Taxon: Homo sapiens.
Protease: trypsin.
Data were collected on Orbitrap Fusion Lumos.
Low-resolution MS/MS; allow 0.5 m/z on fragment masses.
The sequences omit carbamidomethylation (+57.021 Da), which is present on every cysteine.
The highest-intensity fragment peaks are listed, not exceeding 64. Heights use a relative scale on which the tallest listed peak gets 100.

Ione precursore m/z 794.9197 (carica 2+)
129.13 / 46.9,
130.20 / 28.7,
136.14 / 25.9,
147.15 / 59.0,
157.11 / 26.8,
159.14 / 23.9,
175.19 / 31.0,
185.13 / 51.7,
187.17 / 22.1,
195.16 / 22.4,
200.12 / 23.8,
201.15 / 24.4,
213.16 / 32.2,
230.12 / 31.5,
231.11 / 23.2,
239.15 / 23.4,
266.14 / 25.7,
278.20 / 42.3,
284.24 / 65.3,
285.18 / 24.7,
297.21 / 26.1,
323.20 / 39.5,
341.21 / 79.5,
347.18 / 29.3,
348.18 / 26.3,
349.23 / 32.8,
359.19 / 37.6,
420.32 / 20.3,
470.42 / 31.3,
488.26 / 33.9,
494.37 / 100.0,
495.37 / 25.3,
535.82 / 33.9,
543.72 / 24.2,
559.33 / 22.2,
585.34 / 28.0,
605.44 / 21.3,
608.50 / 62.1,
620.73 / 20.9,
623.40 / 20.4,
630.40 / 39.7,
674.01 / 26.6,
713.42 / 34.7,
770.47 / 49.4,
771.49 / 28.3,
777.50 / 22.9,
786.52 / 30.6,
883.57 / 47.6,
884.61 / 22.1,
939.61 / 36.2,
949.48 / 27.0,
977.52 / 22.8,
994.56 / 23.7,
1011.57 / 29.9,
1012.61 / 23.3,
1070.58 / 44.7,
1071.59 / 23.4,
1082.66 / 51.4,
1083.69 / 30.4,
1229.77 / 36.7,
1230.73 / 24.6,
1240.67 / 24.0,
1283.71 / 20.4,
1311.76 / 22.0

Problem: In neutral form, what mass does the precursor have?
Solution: That works out to 1587.825 Da: (m/z − 1.00728) × 2.

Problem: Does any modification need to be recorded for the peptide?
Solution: No modifications to list.

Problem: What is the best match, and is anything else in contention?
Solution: RPAQFLPEMVAAMK
Confidence: 98%

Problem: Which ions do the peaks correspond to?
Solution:
y1+: 147.15
y2+: 278.20
y3+: 349.23
y4+: 420.32
b6+: 713.42
b8+: 939.61
b8++: 470.42
b9+: 1070.58
b9++: 535.82
b10++: 585.34
b11+: 1240.67
b12+: 1311.76
a1+: 129.13
a3+: 297.21
a12+: 1283.71
b9+ M+1: 1071.59

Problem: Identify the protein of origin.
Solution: Leucine-rich repeat-containing protein 41 (LRRC41, Q15345), residues 686 to 699.

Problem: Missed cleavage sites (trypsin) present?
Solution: Count: 0.

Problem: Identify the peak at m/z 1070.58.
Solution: m/z 1070.58 is due to b9+, that is, the first 9 residues (RPAQFLPEM), charge 1+.